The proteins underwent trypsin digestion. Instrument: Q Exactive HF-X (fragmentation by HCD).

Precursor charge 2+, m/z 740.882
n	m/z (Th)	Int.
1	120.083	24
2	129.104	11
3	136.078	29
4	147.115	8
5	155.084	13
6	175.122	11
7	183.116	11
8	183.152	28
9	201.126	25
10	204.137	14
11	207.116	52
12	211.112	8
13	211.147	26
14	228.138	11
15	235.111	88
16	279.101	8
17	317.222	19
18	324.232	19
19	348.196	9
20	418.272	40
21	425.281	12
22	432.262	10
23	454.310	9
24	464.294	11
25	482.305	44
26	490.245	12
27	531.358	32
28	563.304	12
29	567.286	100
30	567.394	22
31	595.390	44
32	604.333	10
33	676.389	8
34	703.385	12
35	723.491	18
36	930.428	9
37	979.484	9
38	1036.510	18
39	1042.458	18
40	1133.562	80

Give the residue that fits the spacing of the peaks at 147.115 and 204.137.
The gap comes to 57.022. The residue that fits is glycine (G), residue mass 57.021.

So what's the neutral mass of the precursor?
M = (m/z − 1.00728) × 2 = 1479.749 Da.

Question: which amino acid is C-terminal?
Lysine (K).

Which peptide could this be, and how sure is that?
SFIPGFEEQLEGK
ID confidence: 98%

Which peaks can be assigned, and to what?
567.29: y(10)++ | 235.11: b(2) | 1133.56: y(10) | 207.12: a(2) | 183.15: internal-IP-CO | 211.15: internal-IP | 120.08: imm F | 1036.51: y(9) | 204.14: y(2) | 155.08: internal-PG | 490.25: y(8)++ | 129.10: y(1)-H2O | 348.20: b(3) | 979.48: y(8) | 147.12: y(1)

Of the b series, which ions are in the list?
b2 and b3.

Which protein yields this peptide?
Trigger factor (tig, A0A1D2L5E3, Brochothrix thermosphacta), residues 194 to 206.

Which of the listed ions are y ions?
y1, y2, y8, y9 and y10.

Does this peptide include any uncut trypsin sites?
Zero missed sites.